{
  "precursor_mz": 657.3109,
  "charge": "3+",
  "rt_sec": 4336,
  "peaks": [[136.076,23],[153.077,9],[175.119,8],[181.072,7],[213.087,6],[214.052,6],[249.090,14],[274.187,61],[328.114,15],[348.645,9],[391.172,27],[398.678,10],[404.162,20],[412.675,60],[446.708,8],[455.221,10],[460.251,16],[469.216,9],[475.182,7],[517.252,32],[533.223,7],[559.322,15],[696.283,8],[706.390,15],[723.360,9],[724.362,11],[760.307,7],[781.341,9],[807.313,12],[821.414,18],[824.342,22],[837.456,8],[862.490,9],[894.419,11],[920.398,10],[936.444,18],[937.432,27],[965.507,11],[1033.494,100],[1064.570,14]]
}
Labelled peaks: y1 = 175.12, y2 = 274.19, y4 = 460.25, y5 = 559.32, y6 = 706.39, y7 = 821.41, y8 = 936.44, y9 = 1033.49, y9^2+ = 517.25, b1 = 181.07, b4 = 533.22, b5 = 696.28, b5^2+ = 348.65, b6 = 824.34, b6^2+ = 412.68, b7 = 937.43, b7^2+ = 469.22, b6-17 = 807.31, b6-17^2+ = 404.16, b7-17 = 920.40, a1 = 153.08, int PD = 213.09, int PDD = 328.11, int PDDF = 475.18, Imm-Y = 136.08
Leading candidate: (+43.01)-HSQHYQIPDDFVADVR, 0.99
Mods: carbamylation on the N-terminus; Monoisotopic mass: 1968.9078 Da; Mass error: +1.5 ppm; Intensity explained: 77%; Cleavages seen: 12 of 15; From protein: E3 ubiquitin-protein ligase TRIM33 (TRIM33, Q9UPN9); Taxon: Homo sapiens; Measured neutral mass: 1968.911 Da

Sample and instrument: Organism of origin: Homo sapiens. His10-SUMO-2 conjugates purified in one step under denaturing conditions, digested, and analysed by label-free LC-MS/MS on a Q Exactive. Sample conditions: strain: U2OS; treatment: hydroxyurea; time: 24 h; extract: His10-SUMO-2 conjugate purification (denaturing). The digestion used trypsin. For these spectra the fragmentation method was HCD.